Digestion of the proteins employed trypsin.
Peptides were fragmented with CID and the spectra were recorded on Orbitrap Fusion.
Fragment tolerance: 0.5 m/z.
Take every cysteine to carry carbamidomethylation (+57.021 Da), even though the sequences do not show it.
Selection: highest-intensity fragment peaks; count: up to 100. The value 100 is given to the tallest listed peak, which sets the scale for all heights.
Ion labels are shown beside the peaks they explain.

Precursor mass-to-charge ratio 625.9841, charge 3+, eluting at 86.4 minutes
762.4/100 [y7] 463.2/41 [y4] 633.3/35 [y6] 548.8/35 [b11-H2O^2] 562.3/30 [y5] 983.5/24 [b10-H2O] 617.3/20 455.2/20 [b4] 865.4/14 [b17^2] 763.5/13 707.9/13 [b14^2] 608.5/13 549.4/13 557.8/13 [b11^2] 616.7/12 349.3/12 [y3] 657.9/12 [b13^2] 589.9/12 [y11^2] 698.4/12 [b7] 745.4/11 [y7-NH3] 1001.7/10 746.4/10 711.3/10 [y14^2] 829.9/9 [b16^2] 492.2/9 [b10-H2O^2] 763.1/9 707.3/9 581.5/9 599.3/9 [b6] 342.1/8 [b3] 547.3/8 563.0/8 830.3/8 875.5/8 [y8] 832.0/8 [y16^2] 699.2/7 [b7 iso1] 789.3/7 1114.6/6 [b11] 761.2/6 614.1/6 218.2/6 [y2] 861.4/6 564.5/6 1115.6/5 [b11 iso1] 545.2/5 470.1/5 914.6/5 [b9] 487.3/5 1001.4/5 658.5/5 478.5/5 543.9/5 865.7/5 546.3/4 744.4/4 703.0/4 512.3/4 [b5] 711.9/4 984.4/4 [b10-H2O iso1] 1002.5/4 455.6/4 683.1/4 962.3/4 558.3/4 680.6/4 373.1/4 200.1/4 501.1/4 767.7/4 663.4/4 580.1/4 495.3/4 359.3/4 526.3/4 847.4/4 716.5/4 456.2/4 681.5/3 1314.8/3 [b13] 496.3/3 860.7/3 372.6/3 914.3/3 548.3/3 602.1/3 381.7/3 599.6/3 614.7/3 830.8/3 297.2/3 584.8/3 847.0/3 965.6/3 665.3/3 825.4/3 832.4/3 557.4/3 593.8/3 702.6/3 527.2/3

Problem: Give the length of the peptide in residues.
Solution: 18 residues.

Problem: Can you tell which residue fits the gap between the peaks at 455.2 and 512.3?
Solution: The residue mass of glycine (G) is 57.0, which matches the gap of 57.1.

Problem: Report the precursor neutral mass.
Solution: Neutral mass = 3 × (m/z − 1.00728) = 1874.930 Da.

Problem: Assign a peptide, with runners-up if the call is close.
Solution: VNQIGSVSESIEAVNMAK
ID confidence: confident

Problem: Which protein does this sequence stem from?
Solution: phosphopyruvate hydratase (AB1Y20_006690, A0AB34IZ43), residues 408 to 425; number of other genes with the same peptide: 2.

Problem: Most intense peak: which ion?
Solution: The peak at m/z 762.4 is assigned to y7, which represents the last 7 residues (EAVNMAK), charge 1+.